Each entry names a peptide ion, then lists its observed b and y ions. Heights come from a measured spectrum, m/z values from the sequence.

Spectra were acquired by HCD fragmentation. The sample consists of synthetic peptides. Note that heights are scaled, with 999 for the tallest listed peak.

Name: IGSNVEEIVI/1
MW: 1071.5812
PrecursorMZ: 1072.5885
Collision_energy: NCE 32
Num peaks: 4
471.2562 679 b5
600.2988 280 b6
729.3414 999 b7
842.4254 270 b8

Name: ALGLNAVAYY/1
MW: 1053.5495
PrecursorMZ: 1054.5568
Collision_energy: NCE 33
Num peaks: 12
182.0812 23 y1
185.1284 103 b2
242.1499 643 b3
345.1445 172 y2
355.2340 218 b4
416.1816 34 y3
469.2769 494 b5
515.2500 23 y4
540.3140 999 b6
639.3824 356 b7
710.4196 230 b8
873.4828 46 b9

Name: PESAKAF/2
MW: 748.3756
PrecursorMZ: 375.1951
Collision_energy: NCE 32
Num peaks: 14
166.0863 999 y1
227.1026 539 b2
237.1234 180 y2
257.1370 70 b5²⁺
262.1474 30 y5²⁺
292.6556 110 b6²⁺
314.1347 340 b3
365.2183 410 y3
385.1718 150 b4
436.2554 100 y4
513.2667 120 b5
523.2875 200 y5
584.3038 30 b6
652.3301 190 y6

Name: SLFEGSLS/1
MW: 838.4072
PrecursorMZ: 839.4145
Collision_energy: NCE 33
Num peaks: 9
201.1234 999 b2
219.1339 150 y2
348.1918 599 b3
363.1874 50 y4
477.2344 200 b4
492.2300 90 y5
534.2559 150 b5
621.2878 210 b6
639.2985 50 y6

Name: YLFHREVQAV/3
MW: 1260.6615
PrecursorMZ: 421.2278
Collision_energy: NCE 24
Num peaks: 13
118.0863 220 y1
189.1234 80 y2
277.1547 70 b2
423.7165 50 b6²⁺
424.2231 30 b3
473.2507 150 b7²⁺
493.2643 20 y8²⁺
537.2800 999 b8²⁺
549.8063 20 y9²⁺
572.7985 699 b9²⁺
846.4257 10 b6
945.4941 50 b7
1073.5527 10 b8

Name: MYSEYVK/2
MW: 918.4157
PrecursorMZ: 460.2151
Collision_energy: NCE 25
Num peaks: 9
147.1128 70 y1
246.1812 50 y2
295.1111 130 b2
382.1431 10 b3
394.6949 20 y6²⁺
409.2445 70 y3
538.2871 50 y4
625.3192 999 y5
788.3825 839 y6

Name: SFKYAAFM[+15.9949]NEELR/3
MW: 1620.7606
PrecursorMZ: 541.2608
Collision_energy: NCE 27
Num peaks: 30
175.1190 110 y1
235.1077 130 b2
288.2030 240 y2
330.6692 30 y5²⁺
334.6738 40 b6²⁺
363.2027 50 b3
404.1869 210 y6²⁺
408.2080 90 b7²⁺
417.2456 370 y3
477.7211 250 y7²⁺
481.7257 80 b8²⁺
513.2397 70 y8²⁺
526.2660 60 b4
538.7471 20 b9²⁺
546.2882 290 y4
548.7582 20 y9²⁺
597.3031 180 b5
603.2684 50 b10²⁺
630.2899 30 y10²⁺
660.3311 999 y5
668.3402 659 b6
694.3373 400 y11²⁺
767.8716 30 y12²⁺
807.3665 360 y6
815.4086 470 b7
954.4349 60 y7
962.4440 50 b8
1025.4720 20 y8
1076.4869 10 b9
1259.5725 10 y10

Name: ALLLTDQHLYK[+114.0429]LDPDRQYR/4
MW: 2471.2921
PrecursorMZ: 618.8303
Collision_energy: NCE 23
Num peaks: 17
185.1284 210 b2
298.2125 110 b3
411.2966 20 b4
417.7145 140 y6²⁺
573.2971 60 y12³⁺
615.9833 30 y13³⁺
654.3256 50 y14³⁺
688.0082 410 y15³⁺
725.7029 569 y16³⁺
734.3706 20 y10²⁺
763.3976 999 y17³⁺
790.9126 10 y11²⁺
801.0923 30 y18³⁺
819.9461 10 b13²⁺
859.4421 20 y12²⁺
980.9849 10 y14²⁺
1031.5087 20 y15²⁺

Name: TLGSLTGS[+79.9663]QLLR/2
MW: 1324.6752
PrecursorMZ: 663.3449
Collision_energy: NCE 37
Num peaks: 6
175.1190 999 y1
215.1390 719 b2
288.2030 290 y2
359.1925 140 b4
529.3456 140 y4
1111.5507 160 y10

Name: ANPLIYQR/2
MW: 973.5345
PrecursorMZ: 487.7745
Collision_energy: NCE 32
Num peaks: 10
175.1190 250 y1
186.0873 250 b2
283.1401 50 b3
303.1775 60 y2
395.2345 450 y6²⁺
396.2242 30 b4
466.2408 509 y3
579.3250 999 y4
692.4090 569 y5
789.4617 939 y6

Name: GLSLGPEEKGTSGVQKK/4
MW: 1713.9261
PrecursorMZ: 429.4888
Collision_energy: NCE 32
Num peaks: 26
147.1128 110 y1
171.1128 290 b2
258.1448 120 b3
275.2078 110 y2
280.1818 20 y5²⁺
323.6978 50 y6²⁺
374.2216 10 y7²⁺
402.7323 30 y8²⁺
403.2664 80 y3
429.9016 380 y12³⁺
448.9088 190 y13³⁺
466.7798 60 y9²⁺
486.6035 20 y14³⁺
502.3347 40 y4
531.3011 100 y10²⁺
559.3562 90 y5
595.8224 150 y11²⁺
644.3488 250 y12²⁺
646.3882 120 y6
672.8595 999 y13²⁺
729.4016 20 y14²⁺
747.4359 40 y7
804.4574 240 y8
932.5524 90 y9
1061.5950 40 y10
1190.6376 20 y11

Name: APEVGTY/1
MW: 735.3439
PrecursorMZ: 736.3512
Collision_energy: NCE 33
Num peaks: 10
169.0972 330 b2
182.0812 70 y1
283.1288 110 y2
298.1397 999 b3
340.1503 30 y3
397.2082 290 b4
439.2187 60 y4
454.2296 110 b5
555.2773 80 b6
665.3141 150 y6

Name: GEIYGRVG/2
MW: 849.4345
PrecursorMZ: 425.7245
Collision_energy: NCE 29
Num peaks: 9
175.1077 10 y2
187.0713 230 b2
276.1505 20 y5²⁺
300.1554 40 b3
331.2088 10 y3
332.6925 20 y6²⁺
388.2303 390 y4
551.2936 999 y5
664.3777 420 y6

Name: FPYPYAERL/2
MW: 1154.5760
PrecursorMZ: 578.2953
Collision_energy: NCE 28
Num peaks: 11
245.1284 240 b2
288.2030 20 y2
374.7030 210 y6²⁺
408.1918 110 b3
456.2347 120 y7²⁺
488.2827 40 y4
504.7611 130 y8²⁺
651.3461 100 y5
748.3988 999 y6
911.4622 330 y7
1008.5149 70 y8